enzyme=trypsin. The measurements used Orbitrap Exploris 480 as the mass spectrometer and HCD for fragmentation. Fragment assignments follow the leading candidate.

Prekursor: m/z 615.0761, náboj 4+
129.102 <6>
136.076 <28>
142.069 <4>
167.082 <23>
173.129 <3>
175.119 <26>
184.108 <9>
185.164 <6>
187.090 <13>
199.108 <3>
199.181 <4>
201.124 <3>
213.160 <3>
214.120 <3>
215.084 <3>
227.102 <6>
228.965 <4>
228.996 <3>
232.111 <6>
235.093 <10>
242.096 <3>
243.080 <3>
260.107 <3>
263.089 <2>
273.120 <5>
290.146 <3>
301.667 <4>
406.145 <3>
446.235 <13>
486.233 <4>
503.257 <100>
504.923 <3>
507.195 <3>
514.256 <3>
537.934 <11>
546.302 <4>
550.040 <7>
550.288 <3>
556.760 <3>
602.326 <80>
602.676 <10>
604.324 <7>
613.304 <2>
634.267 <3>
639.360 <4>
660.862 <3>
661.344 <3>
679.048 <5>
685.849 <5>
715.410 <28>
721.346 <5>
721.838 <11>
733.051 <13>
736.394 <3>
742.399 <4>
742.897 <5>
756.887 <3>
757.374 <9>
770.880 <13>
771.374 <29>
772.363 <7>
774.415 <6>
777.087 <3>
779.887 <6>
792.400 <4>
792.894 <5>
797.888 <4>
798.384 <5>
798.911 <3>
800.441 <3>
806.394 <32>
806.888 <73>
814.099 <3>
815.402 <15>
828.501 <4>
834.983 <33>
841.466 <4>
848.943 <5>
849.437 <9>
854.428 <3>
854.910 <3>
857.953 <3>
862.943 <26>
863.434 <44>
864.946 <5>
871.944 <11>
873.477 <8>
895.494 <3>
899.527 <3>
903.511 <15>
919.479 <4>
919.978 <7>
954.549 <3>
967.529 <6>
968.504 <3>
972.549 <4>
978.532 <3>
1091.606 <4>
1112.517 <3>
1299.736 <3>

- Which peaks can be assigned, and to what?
  y5 503.257
y6 602.326
b15-NH3++ 806.888
b16-NH3++ 863.434
y17++ 834.983
b15-H2O++ 806.394
b14-NH3++ 771.374
imm. Y 136.076
y7 715.410
b16-H2O++ 862.943
y1 175.119
y18++ 903.511
b15++ 815.402
y4 446.235
b14-H2O++ 770.880
b13-NH3++ 721.838
b16++ 871.944
y18+++ 602.676
b17-NH3++ 919.978
int. IV-CO 185.164
a2 232.111
b14++ 779.887
y2-NH3 273.120
b13-H2O++ 721.346
y20+++ 679.048
y6++ 301.667
b17-H2O++ 919.479
y8 828.501
y5-NH3 486.233
b3-NH3 406.145
b4-NH3 507.195
b2 260.107
y13 1299.736
b5-H2O 634.267
b2-H2O 242.096
y2 290.146
b2-NH3 243.080
int. IV 213.160
int. GGV 214.120
y22+++ 777.087
y9 899.527

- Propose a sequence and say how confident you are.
  QMYTQHGGVRPFGVALIVGGVDR
Probability correct: 99%